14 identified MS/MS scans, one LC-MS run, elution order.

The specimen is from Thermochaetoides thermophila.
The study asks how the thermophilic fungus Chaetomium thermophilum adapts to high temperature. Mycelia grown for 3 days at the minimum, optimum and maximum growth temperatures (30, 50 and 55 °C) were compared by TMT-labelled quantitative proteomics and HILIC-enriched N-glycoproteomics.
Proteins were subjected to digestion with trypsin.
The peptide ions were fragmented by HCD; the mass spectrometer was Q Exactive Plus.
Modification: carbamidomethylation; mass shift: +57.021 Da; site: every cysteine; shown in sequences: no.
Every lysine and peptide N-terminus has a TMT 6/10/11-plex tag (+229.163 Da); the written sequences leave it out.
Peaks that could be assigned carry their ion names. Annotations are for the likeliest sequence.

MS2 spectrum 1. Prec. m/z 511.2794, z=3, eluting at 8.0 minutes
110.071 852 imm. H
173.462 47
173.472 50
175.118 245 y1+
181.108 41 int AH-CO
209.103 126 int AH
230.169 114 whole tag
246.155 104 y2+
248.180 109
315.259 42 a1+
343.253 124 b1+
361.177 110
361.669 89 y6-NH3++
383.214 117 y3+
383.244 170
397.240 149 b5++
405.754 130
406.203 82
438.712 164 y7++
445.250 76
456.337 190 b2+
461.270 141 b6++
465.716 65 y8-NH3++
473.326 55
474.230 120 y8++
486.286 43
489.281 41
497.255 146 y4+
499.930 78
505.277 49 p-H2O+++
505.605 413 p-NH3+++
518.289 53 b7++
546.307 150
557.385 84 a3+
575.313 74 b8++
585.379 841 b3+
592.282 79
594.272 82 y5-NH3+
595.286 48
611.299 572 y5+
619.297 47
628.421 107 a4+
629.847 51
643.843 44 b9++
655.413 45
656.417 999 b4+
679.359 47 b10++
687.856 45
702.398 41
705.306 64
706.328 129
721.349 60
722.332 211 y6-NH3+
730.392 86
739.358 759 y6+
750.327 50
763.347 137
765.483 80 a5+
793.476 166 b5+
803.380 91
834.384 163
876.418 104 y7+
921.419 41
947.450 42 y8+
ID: LLEAHQNNHAR
Probability: 0.99
Other contenders: none found
Calculated monoisotopic mass: 1530.8218 Da; Explained intensity: 77%; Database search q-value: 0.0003; Species: Chaetomium thermophilum

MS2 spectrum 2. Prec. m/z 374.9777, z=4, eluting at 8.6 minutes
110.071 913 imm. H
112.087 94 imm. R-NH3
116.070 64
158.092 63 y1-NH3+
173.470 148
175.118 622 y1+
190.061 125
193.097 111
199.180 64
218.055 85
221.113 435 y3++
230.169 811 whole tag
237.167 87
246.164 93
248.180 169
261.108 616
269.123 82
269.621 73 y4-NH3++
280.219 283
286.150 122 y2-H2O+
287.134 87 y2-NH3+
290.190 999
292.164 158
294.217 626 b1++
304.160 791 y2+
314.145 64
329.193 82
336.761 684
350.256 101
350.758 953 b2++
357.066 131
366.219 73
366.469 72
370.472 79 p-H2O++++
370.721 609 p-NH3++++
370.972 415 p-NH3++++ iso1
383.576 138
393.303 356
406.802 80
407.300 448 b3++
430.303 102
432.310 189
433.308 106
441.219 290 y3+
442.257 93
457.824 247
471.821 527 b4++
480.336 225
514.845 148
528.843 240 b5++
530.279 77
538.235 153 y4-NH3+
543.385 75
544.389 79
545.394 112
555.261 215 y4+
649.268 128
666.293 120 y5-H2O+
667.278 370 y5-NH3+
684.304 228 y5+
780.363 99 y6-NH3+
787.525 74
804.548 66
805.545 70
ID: KLIENHER
Probability: 0.99
Other contenders: none found
Calculated monoisotopic mass: 1495.8877 Da; Explained intensity: 59%; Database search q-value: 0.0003; Species: Chaetomium thermophilum

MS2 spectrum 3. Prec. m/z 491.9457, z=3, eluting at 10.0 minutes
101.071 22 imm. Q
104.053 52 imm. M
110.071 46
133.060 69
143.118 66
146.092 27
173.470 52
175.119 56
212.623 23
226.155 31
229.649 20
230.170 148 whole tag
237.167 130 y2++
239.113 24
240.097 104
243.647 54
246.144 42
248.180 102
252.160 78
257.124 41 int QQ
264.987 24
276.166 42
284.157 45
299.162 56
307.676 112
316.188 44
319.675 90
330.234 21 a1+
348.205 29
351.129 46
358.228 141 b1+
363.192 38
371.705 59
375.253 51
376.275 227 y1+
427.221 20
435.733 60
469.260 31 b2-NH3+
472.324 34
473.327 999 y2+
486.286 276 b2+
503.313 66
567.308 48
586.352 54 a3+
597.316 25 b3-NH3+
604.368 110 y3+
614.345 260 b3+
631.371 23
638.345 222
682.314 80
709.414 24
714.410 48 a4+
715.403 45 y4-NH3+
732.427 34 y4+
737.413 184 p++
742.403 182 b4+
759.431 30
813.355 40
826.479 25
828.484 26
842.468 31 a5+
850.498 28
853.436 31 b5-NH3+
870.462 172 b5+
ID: QQQQQMPK
Probability: 0.99
Other contenders: none found
Calculated monoisotopic mass: 1472.8175 Da; Explained intensity: 60%; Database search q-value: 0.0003; Species: Chaetomium thermophilum

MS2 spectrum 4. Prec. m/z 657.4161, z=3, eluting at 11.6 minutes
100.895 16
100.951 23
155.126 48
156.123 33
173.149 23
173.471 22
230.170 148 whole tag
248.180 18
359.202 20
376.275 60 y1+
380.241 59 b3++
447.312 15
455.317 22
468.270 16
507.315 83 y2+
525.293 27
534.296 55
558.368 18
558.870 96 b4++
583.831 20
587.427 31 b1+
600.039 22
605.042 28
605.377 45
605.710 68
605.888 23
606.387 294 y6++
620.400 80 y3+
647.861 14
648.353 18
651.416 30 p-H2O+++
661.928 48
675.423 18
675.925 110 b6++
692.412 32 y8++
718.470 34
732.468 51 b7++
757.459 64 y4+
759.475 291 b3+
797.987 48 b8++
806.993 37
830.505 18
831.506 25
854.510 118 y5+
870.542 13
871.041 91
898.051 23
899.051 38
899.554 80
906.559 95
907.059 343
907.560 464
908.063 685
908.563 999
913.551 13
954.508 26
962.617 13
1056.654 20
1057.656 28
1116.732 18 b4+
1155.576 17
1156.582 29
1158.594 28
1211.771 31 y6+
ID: KGDKPHLMK
Probability: 0.99
Other contenders: none found
Calculated monoisotopic mass: 1969.2318 Da; Explained intensity: 30%; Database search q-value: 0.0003; Species: Chaetomium thermophilum

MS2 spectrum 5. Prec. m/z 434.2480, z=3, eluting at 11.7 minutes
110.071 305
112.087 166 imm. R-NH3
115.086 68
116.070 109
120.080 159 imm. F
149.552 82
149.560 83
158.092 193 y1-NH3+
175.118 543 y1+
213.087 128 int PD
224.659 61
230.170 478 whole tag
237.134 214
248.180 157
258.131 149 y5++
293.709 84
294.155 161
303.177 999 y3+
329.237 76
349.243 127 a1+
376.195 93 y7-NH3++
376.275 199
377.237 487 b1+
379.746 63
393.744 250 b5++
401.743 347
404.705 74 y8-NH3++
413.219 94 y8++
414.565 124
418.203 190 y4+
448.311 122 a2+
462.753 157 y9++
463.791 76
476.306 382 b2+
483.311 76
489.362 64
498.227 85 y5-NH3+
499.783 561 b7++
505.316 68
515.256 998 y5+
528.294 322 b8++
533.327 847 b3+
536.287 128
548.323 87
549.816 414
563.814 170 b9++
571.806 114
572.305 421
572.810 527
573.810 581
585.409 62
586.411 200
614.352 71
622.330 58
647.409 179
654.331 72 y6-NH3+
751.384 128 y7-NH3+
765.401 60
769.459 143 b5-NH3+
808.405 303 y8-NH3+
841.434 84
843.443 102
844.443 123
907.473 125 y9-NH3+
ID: FVGPRPDGAR
Probability: 0.99
Other contenders: none found
Calculated monoisotopic mass: 1299.7251 Da; Explained intensity: 60%; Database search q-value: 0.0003; Species: Chaetomium thermophilum

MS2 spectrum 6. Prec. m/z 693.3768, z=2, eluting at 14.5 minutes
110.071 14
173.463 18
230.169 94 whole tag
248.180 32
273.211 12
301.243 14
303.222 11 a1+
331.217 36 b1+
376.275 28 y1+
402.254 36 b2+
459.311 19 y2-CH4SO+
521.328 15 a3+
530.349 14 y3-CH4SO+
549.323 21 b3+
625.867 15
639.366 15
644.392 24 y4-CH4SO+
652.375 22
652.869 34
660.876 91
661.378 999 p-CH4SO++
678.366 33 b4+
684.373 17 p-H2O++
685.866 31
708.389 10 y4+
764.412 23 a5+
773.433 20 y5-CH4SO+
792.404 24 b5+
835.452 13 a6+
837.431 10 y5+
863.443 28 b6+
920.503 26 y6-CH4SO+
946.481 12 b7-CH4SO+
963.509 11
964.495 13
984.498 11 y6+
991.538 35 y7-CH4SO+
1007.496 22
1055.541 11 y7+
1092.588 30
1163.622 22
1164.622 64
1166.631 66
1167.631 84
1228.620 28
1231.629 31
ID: TAFENAM(+15.99)K
Probability: 0.90
Other contenders: none found
Calculated monoisotopic mass: 1384.7426 Da; Explained intensity: 70%; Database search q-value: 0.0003; Species: Chaetomium thermophilum

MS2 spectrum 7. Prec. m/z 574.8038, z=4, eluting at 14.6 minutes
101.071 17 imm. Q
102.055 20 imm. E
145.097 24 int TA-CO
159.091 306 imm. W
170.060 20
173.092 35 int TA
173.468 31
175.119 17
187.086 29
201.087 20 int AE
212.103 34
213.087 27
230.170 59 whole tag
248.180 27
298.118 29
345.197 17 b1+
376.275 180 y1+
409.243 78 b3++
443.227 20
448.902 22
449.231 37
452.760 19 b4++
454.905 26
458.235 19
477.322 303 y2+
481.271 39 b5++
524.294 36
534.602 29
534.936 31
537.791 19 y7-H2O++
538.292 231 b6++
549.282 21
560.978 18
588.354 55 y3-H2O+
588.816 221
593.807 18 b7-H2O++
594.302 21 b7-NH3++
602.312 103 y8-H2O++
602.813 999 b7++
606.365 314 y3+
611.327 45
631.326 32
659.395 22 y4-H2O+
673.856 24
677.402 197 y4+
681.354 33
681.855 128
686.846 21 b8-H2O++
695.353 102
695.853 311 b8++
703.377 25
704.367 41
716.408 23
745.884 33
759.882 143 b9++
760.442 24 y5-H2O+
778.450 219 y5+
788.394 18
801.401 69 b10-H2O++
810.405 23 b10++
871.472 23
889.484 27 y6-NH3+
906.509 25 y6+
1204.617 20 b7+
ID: DKDSGNEWQTAETK
Probability: 0.99
Other contenders: none found
Calculated monoisotopic mass: 2295.1951 Da; Explained intensity: 77%; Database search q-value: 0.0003; Species: Chaetomium thermophilum

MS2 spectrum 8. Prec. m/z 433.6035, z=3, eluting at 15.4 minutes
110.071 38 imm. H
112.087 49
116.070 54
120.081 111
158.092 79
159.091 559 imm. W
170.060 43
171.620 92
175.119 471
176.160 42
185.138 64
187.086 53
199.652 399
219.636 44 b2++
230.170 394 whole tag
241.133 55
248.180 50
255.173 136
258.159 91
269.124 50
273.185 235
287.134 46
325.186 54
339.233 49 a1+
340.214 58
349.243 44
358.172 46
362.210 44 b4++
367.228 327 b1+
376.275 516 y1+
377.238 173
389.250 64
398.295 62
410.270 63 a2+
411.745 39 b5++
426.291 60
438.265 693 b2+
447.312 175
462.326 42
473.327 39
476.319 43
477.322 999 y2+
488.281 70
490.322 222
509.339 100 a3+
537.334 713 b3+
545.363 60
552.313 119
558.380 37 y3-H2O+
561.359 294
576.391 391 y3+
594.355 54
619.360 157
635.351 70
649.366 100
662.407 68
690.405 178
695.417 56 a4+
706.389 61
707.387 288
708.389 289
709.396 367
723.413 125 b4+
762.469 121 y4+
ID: HAVWVTK
Probability: 0.99
Other contenders: none found
Calculated monoisotopic mass: 1297.7912 Da; Explained intensity: 50%; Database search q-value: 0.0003; Species: Chaetomium thermophilum

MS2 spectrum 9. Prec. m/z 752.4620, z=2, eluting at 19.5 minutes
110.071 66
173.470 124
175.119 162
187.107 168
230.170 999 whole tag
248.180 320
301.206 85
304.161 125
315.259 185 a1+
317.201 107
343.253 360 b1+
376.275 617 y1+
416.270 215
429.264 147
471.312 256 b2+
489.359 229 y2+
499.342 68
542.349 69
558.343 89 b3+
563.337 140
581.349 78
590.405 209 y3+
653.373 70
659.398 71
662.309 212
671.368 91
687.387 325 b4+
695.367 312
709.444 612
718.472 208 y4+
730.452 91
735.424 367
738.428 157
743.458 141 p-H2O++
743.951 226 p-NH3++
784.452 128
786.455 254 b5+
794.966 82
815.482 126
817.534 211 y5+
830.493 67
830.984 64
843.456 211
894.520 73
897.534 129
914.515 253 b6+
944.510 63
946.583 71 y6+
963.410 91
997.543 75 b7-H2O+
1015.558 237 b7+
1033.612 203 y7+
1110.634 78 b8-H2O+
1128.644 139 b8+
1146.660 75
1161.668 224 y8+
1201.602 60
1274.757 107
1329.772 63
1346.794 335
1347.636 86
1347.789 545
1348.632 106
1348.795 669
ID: LQSEVQTIK
Probability: 0.99
Other contenders: none found
Calculated monoisotopic mass: 1502.9074 Da; Explained intensity: 45%; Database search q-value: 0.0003; Species: Chaetomium thermophilum

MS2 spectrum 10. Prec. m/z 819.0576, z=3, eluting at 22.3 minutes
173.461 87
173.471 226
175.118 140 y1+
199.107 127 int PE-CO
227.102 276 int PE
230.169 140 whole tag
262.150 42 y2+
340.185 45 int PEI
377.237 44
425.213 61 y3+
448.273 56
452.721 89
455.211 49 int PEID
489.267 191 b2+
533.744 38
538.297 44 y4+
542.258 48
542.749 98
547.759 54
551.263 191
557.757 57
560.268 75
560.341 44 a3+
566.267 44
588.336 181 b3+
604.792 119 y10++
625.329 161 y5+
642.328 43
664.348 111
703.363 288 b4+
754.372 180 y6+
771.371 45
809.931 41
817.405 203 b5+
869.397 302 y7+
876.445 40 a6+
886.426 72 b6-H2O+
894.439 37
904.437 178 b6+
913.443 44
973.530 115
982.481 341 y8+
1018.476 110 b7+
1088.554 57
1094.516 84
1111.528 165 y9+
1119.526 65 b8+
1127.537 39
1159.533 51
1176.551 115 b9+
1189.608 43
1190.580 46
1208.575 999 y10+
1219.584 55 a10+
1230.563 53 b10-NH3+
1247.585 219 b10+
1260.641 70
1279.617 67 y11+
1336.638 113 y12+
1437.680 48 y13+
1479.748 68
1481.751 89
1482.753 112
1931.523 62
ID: MQVDNSNTGAPEIDESLYSR
Probability: 0.99
Other contenders: none found
Calculated monoisotopic mass: 2454.1536 Da; Explained intensity: 70%; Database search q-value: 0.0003; Species: Chaetomium thermophilum
Looks chimeric with: FATDTEAEVAVVR, 2+, precursor 818.94. Ions: b2+ 448.273, b4+ 664.348, b6+ 894.439, y9+ 973.530, y10+ 1088.554, b8+ 1094.516, y11+ 1189.608, y12+ 1260.641

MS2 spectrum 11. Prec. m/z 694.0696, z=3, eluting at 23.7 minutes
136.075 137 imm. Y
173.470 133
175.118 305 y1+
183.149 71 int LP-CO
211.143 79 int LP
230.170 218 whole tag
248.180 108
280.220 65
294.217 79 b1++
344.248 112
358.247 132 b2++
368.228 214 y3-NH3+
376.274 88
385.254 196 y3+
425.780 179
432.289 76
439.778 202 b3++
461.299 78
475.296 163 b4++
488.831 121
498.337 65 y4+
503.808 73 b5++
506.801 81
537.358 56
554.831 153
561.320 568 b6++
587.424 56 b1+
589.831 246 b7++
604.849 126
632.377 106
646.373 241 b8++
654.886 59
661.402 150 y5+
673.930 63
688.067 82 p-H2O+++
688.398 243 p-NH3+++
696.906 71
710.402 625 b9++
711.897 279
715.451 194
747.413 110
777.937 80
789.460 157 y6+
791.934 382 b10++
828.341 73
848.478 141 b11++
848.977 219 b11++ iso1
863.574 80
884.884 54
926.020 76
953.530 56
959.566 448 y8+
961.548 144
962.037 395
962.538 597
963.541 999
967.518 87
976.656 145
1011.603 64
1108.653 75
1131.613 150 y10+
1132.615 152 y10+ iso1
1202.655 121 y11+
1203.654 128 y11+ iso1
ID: KQYAGDGLQYLPLR
Probability: 0.99
Other contenders: none found
Calculated monoisotopic mass: 2079.1883 Da; Explained intensity: 54%; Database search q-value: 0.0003; Species: Chaetomium thermophilum

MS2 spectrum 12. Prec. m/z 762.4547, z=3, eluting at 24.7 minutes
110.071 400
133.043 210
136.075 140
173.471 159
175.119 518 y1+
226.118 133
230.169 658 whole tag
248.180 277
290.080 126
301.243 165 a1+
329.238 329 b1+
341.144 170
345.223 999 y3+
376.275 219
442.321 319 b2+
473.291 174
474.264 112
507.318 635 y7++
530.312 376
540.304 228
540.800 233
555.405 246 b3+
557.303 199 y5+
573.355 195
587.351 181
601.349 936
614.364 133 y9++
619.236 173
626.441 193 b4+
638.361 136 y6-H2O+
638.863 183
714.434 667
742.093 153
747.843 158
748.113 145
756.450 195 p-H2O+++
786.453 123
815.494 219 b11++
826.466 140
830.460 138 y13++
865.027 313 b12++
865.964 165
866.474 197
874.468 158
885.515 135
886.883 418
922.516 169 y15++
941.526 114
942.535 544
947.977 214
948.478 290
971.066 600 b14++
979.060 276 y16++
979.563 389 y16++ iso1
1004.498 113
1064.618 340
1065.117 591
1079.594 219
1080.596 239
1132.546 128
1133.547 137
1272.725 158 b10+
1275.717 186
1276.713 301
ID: VLIATTTEVDKVPDGIR
Probability: 0.99
Other contenders: none found
Calculated monoisotopic mass: 2284.3408 Da; Explained intensity: 40%; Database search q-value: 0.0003; Species: Chaetomium thermophilum

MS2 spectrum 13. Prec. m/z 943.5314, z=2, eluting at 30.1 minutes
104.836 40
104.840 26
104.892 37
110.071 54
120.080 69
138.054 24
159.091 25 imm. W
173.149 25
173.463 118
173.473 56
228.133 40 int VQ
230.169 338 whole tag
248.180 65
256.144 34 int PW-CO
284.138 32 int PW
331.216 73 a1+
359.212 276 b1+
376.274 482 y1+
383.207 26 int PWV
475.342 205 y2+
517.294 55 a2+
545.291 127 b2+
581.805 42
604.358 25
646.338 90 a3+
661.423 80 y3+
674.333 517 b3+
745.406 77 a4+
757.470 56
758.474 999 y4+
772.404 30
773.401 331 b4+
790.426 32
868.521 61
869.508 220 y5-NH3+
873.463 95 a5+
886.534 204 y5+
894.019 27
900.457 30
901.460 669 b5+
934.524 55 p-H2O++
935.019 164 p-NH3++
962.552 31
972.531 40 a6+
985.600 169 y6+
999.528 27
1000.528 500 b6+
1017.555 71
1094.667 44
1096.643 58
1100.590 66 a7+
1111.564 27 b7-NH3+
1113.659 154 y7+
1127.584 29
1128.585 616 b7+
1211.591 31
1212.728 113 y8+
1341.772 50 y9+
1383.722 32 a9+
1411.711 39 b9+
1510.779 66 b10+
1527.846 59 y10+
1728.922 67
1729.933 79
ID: EWEVQVQPWVK
Probability: 0.99
Other contenders: none found
Calculated monoisotopic mass: 1885.0504 Da; Explained intensity: 85%; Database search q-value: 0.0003; Species: Chaetomium thermophilum

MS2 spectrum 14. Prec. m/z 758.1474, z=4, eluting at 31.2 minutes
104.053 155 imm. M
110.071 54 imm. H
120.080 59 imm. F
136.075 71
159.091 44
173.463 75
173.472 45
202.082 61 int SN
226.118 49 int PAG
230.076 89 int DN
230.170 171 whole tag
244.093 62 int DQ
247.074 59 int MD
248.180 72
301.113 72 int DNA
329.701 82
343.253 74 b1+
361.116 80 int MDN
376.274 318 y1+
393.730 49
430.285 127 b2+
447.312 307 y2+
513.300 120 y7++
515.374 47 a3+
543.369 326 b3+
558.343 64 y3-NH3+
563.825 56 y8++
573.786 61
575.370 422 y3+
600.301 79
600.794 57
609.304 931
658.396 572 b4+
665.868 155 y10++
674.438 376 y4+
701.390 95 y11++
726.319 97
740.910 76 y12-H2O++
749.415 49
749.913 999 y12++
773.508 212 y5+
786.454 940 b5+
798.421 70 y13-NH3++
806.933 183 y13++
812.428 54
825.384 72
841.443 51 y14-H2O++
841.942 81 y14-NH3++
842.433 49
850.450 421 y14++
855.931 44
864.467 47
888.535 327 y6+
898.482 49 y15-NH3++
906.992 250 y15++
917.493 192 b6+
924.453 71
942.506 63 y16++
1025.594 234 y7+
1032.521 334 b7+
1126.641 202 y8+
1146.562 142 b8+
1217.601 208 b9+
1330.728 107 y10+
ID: LSIDQMDNALSNPAGFTHDVVQAK
Probability: 0.99
Other contenders: none found
Calculated monoisotopic mass: 3028.5694 Da; Explained intensity: 82%; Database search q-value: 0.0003; Species: Chaetomium thermophilum